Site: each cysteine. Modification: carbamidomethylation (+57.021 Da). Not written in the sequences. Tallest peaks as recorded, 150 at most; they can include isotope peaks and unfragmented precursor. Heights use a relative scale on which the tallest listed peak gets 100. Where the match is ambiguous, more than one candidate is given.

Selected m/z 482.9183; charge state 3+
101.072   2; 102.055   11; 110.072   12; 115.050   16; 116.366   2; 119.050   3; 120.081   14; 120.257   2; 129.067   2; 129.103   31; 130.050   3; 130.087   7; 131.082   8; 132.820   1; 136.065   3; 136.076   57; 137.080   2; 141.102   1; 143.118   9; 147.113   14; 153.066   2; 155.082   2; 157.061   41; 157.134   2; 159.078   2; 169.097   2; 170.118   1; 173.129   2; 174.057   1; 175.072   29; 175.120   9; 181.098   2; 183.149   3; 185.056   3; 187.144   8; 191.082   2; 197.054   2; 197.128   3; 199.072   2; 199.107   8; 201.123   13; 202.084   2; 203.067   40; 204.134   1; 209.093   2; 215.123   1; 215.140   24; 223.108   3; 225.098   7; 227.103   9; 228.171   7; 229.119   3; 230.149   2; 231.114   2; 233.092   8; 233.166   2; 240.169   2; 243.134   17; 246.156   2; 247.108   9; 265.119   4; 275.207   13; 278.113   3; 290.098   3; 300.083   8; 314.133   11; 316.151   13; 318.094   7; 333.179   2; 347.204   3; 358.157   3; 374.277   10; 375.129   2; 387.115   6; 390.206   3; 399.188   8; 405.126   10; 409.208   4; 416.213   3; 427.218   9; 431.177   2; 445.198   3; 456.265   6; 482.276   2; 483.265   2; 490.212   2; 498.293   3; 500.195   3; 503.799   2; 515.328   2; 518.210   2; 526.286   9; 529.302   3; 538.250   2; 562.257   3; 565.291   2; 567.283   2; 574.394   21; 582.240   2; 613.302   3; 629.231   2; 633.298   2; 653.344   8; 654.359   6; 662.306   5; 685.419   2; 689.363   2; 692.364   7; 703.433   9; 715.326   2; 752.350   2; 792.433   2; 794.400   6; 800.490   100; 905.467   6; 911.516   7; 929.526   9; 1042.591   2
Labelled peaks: 147.11 -> y1 +K, 275.21 -> y2 +K, 374.28 -> y3 +V, 574.39 -> y5 +SI, 703.43 -> y6 +E, 800.49 -> y7 +P, 929.53 -> y8 +E, 203.07 -> b2 +SD, 290.10 -> b3 +S, 405.13 -> b4 +D, 518.21 -> b5 +L, 129.10 -> y1-18, 130.09 -> y1-17, 685.42 -> y6-18, 911.52 -> y8-18, 456.27 -> y8-18^2+, 185.06 -> b2-18, 387.12 -> b4-18, 500.20 -> b5-18, 175.07 -> a2, 490.21 -> a5, 300.08 -> int DSD-18, 314.13 -> int PES, 316.15 -> int SDL, 318.09 -> int DSD, 427.22 -> int PESI, 431.18 -> int DSDL, 526.29 -> int PESIV, 102.06 -> E immonium
Possible identities:
  SDSDLEPESIVKK, high, 90%
Molecular formula: C61H103N15O25
Share of listed intensity explained: 46%
Bond coverage: 10 of 12
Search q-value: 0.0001
Residues whose order the peaks leave open: S1-D2, S9-I10

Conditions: In terms of species, the sample is from Verticillium dahliae JR2. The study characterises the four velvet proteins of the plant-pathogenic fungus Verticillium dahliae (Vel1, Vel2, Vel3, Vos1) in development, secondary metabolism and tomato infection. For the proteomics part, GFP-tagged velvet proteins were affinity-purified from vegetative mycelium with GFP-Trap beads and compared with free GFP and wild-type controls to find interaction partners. The peptides result from digestion with trypsin. Measurements were performed with Q Exactive HF as the instrument. The software merged each recognised isotope cluster into one peak at charge 1.